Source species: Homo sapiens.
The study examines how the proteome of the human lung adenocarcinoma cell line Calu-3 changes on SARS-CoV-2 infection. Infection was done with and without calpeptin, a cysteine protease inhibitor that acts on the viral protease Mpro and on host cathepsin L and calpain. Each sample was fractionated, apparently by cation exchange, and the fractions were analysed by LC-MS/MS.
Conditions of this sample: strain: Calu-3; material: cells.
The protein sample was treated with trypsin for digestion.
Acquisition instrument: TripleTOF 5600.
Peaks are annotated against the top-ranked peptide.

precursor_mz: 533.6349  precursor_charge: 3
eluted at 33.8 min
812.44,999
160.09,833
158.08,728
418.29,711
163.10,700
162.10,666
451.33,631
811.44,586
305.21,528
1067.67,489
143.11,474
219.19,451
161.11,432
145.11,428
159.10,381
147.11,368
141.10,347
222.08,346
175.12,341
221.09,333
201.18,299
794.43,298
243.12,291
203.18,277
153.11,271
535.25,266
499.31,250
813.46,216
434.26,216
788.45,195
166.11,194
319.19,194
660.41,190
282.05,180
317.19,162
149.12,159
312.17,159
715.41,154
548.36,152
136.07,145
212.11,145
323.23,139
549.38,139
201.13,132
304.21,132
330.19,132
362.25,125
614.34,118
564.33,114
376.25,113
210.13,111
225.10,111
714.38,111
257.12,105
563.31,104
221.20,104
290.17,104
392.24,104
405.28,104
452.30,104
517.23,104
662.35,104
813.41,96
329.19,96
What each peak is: 175.12 y1 +R, 329.19 y3 +GP, 499.31 y5 +GL, 714.38 y7 +SQ, 811.44 y8 +P, 418.29 b1 +(itraq8)-L, 788.45 b4 +NQQ, 312.17 y3-NH3
Possible peptides:
#1 (itraq8)-LNQQPSQGLGPR [90%]
Precursor error: -0.9 ppm; Matched intensity: 14%; Bond coverage: 6 of 11; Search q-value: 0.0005; Species: Homo sapiens; Residues the ladder does not order: N2-Q4, S6-Q7, G8-L9, G10-P11